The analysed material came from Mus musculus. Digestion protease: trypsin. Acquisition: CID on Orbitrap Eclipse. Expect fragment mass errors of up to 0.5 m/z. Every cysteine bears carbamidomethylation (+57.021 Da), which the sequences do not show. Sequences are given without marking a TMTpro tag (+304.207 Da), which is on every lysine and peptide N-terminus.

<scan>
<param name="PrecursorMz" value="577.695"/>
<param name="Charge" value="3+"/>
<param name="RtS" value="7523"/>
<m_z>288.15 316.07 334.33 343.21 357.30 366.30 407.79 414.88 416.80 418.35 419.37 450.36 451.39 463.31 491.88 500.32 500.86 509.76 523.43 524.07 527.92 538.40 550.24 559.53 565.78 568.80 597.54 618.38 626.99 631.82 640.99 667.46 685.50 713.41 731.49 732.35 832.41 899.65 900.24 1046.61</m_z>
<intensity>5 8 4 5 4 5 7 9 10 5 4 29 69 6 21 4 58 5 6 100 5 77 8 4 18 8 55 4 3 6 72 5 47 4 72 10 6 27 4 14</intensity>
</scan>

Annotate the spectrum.
b7(2+) (524.07), y2 (538.40), b9(2+) (640.99), b4 (731.49), y1 (451.39), y6(2+) (500.86), b8(2+) (597.54), y3 (685.50), b6(2+) (450.36), b6 (899.65), y6-H2O(2+) (491.88), b7 (1046.61), b4 13C (732.35), y4(2+) (416.80), b5(2+) (414.88), y4 (832.41), y3-H2O (667.46), b1 (418.35), y3(2+) (343.21), b3 (618.38)

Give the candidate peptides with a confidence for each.
#1 LVTIPAFFSK, probability 99%

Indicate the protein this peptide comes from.
Short-wave-sensitive opsin 1 (Opn1sw, P51491), residues 282 to 291.

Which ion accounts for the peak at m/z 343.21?
The m/z 343.21 peak is y3(2+), meaning the last 3 residues (FSK), charge 2+.